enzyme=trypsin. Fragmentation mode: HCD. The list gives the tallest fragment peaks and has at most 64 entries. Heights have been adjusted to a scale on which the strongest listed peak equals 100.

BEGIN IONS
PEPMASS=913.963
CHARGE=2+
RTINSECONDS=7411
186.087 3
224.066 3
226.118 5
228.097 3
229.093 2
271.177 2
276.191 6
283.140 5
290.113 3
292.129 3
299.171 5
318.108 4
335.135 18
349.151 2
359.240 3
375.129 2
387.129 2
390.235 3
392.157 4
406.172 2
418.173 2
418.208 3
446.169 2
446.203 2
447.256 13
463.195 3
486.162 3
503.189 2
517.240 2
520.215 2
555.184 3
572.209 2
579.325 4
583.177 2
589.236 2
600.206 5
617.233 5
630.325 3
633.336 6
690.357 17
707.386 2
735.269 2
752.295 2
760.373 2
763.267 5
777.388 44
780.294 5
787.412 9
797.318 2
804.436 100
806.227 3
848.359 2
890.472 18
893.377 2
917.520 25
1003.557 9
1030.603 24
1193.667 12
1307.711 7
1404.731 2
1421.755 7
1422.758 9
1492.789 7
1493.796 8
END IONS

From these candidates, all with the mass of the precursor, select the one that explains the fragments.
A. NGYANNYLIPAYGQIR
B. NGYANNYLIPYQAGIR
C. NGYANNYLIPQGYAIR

It's C: NGYANNYLIPQGYAIR. b and y ions matched in the spectrum: 12 for A, 12 for B and 14 for C.

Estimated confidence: 99%
Fragment assignments: 186.087 is int(AN), 226.118 is int(PQ), 229.093 is int(NN), 271.177 is y2-NH3, 283.140 is int(PQG), 292.129 is int(GYA), 318.108 is b3-NH3, 335.135 is b3, 349.151 is int(YAN), 359.240 is y3, 390.235 is int(YLI), 392.157 is int(NNY), 406.172 is b4, 446.203 is int(PQGY), 463.195 is int(YANN), 503.189 is b5-NH3, 517.240 is int(PQGYA), 520.215 is b5, 579.325 is y5, 617.233 is b6-NH3, 630.325 is int(PQGYAI), 690.357 is y6-NH3, 707.386 is y6, 780.294 is b7-NH3, 787.412 is y7-NH3, 797.318 is b7, 804.436 is y7, 893.377 is b8-NH3, 917.520 is y8, 1030.603 is y9, 1193.667 is y10, 1307.711 is y11, 1404.731 is y12-NH3, 1421.755 is y12, 1422.758 is y12 isotope, 1492.789 is y13, 1493.796 is y13 isotope